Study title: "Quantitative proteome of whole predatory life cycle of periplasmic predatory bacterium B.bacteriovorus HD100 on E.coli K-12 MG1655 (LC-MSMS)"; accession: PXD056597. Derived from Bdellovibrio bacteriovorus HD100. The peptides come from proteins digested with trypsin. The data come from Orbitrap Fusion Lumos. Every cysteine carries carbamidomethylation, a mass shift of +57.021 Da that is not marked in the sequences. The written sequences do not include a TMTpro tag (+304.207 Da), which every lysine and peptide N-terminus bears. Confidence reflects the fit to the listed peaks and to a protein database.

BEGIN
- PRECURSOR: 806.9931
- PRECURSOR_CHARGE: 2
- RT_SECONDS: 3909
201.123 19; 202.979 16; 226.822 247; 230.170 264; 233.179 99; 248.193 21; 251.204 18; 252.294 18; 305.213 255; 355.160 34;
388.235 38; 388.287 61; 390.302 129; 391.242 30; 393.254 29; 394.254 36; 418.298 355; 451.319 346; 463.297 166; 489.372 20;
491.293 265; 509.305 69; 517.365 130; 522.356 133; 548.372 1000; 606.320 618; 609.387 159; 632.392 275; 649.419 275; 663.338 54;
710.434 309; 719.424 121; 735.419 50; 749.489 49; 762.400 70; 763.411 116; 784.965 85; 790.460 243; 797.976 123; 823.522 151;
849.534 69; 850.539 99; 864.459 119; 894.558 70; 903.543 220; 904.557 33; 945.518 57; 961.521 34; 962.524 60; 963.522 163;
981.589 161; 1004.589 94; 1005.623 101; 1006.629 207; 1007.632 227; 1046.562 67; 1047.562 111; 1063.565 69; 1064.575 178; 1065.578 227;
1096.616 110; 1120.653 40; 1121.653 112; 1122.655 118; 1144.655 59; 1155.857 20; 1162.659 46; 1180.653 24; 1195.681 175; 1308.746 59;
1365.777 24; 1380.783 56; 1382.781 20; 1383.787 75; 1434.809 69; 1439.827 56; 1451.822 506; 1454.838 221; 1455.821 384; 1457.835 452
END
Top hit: IVDSAITSAK
Probability: 0.99
Modifications: only the fixed ones
Monoisotopic mass: 1611.9693 Da
Mass error: +1.5 ppm
Share of listed intensity explained: 33%
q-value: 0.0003
Stretches of unproven order: none
Annotation:
y1+: 451.32
y2+: 522.36
y3+: 609.39
y4+: 710.43
y5+: 823.52
y6+: 894.56
y7+: 981.59
y7++: 491.29
y8+: 1096.62
y9+: 1195.68
b1+: 418.30
b2+: 517.37
b3+: 632.39
b4+: 719.42
b5+: 790.46
b6+: 903.54
b7+: 1004.59
b9+: 1162.66
b9-H2O+: 1144.66
a1+: 390.30
a2+: 489.37
intact tag: 305.21